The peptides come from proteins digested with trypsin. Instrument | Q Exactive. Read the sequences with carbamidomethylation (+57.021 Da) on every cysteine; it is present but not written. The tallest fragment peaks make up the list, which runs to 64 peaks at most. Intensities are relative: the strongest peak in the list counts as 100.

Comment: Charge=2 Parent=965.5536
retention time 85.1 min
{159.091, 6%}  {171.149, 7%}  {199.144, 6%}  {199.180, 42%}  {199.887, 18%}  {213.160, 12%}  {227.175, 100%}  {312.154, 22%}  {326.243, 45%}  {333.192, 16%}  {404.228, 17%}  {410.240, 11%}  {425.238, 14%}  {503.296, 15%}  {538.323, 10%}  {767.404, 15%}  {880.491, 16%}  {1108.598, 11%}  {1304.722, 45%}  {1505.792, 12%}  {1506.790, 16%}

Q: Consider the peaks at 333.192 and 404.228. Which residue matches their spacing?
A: Measured gap 71.036 versus residue mass 71.037: a match to alanine (A).

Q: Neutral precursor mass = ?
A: 1929.093 Da, which is the difference m/z − 1.00728 multiplied by 2.

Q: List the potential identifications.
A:
1. LLVVSNPVDILTYVAWK | 90%
2. LIVVSNPVDILTYVAWK | 5%

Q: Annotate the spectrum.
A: 333.192: y2; 404.228: y3; 503.296: y4; 767.404: y6; 880.491: y7; 1108.598: y9; 1304.722: y11; 1505.792: y13; 227.175: b2; 326.243: b3; 199.180: a2; 171.149: internal-VV-CO; 199.144: internal-VV; 213.160: internal-LV; 312.154: internal-PVD; 425.238: internal-PVDI; 538.323: internal-PVDIL; 159.091: imm. W; 1506.790: y13 isotope

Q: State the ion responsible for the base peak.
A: That peak, m/z 227.175, is b2: the first 2 residues (LL), charge 1+.

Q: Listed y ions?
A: y2, y3, y4, y6, y7, y9, y11 and y13.